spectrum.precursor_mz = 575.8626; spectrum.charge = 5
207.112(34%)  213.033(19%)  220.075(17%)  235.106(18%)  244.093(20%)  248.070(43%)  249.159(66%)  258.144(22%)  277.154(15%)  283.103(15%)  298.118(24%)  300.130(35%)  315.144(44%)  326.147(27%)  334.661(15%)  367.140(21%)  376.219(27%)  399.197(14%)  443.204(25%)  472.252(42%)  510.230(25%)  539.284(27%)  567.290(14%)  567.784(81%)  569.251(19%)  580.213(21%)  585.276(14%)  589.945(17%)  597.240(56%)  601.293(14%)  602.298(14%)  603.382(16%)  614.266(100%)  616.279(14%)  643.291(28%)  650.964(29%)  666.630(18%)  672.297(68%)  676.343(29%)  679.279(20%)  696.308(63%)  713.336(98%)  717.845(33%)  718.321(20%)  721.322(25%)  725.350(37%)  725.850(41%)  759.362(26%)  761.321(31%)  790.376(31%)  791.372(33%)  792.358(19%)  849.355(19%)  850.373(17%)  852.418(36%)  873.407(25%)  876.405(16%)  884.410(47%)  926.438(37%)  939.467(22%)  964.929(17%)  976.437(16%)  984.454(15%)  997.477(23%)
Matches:
* WQEGNVFSC[Carbamidomethyl]SVM[Oxidation]HEALH[Carbamidomethyl]NHYTQK | 0.60
* WQEGNVFSC[Carbamidomethyl]SVM[Oxidation]H[Carbamidomethyl]EALHNHYTQK | 0.05
The doubt is over which residue is modified.
Annotation, assuming the first:
258.144  y2-NH3+
298.118  b2-NH3+
315.144  b2+
376.219  y3+
539.284  y4+
589.945  y14+++
597.240  b5-H2O+
643.291  y15+++
672.297  y16+++
676.343  y5+
696.308  b6-H2O+
717.845  y11++
721.322  y17+++
759.362  y12-CH4SO++
790.376  y6+
791.372  y12++
792.358  y19+++
852.418  y14-CH4SO++
884.410  y14++
984.454  y7+

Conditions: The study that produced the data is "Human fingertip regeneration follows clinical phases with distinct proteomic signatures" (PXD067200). The sample comes from Homo sapiens. Sample conditions: material: wound fluid; clinical group: fingertip amputation wound; treatment: silicone finger cap. Protein digestion was performed with trypsin. Instrument | Q Exactive HF.